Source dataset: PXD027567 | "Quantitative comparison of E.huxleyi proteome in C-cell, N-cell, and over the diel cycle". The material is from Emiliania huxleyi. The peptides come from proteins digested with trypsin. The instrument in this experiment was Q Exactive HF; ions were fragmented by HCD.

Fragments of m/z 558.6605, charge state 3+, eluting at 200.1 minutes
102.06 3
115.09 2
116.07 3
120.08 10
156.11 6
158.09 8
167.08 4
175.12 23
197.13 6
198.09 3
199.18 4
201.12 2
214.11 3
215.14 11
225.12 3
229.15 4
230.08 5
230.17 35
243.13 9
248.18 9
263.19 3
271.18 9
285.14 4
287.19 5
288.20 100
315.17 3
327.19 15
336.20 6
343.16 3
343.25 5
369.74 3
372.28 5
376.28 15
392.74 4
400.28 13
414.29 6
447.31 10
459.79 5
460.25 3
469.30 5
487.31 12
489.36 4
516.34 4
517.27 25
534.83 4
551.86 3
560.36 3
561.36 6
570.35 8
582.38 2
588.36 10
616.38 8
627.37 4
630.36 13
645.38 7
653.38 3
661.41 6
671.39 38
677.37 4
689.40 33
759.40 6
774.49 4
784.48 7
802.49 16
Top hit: [TMT6plex]-GISTTIIELGGDLR (99%)
Modified residues: a TMT 6/10/11-plex tag on the N-terminus | Elemental formula: C70[13C]4H129N18[15N]O24 | Theoretical neutral mass: 1672.9562 Da | Precursor neutral mass: 1672.960 Da | Peptide ends: one end was not made by the enzyme | Order not shown by the fragments: G11-D12
Fragment annotation: E immonium (102.06), y1-NH3+ (158.09), y1+ (175.12), TI-H2O internal (197.13), IS internal (201.12), TI internal (215.14), IE-H2O internal (225.12), GGD internal (230.08), tag ion (230.17), IE internal (243.13), y2-NH3+ (271.18), b1+ (287.19), y2+ (288.20), LGGD internal (343.16), a2+ (372.28), b2+ (400.28), y4+ (460.25), b3-H2O+ (469.30), b3+ (487.31), y5+ (517.27), a4+ (560.36), b4-H2O+ (570.35), b4+ (588.36), y6+ (630.36), a5+ (661.41), b5-H2O+ (671.39), b5+ (689.40), y7+ (759.40), a6+ (774.49), b6-H2O+ (784.48), b6+ (802.49)